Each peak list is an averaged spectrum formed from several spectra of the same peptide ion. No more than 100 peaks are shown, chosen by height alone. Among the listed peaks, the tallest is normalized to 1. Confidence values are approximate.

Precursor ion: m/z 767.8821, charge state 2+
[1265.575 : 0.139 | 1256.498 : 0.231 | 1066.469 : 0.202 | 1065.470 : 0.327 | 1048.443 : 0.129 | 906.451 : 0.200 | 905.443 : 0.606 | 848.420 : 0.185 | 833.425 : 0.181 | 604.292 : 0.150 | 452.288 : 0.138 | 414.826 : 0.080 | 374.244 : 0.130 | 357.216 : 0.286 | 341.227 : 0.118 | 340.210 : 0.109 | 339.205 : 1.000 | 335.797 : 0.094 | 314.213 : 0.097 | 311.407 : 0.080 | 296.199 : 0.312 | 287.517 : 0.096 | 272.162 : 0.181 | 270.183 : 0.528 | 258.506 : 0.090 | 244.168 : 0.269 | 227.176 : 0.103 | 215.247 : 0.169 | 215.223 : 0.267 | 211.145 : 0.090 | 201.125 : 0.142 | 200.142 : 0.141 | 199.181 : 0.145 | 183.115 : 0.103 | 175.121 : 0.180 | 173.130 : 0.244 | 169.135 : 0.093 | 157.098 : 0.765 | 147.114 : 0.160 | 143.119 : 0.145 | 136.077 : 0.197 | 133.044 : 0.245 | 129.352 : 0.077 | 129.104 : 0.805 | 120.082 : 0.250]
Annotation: 120.08 immonium F, 129.10 a1, 133.04 immonium C(cam), 147.11 y1, 157.10 b1, 173.13 internal LS-CO, 183.12 internal LS-H2O, 201.13 internal LS, 270.18 b2, 296.20 internal LSL-H2O, 314.21 internal LSL, 339.21 b3-H2O, 340.21 b3-H2O isotope, 357.22 b3, 374.24 y3, 452.29 b4-H2O, 604.29 y5, 848.42 y7, 905.44 y8, 906.45 y8 isotope, 1048.44 y9-NH3, 1065.47 y9, 1066.47 y9 isotope
Peptide candidates:
* (carb)-LLSLC(cam)GPFDDNIK, probability 99%
Chemical formula: C67H107N17O22S; Calculated mass: 1533.7497 Da; Backbone bonds with an ion: 9 of 12; Source protein: PhoH-like protein (ybeZ, P0A9K3); Protein positions: 18-30; Stretches of unproven order: P7-F8, N11-I12

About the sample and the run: Material from Escherichia coli was analysed. The experiment used HCD for fragmentation.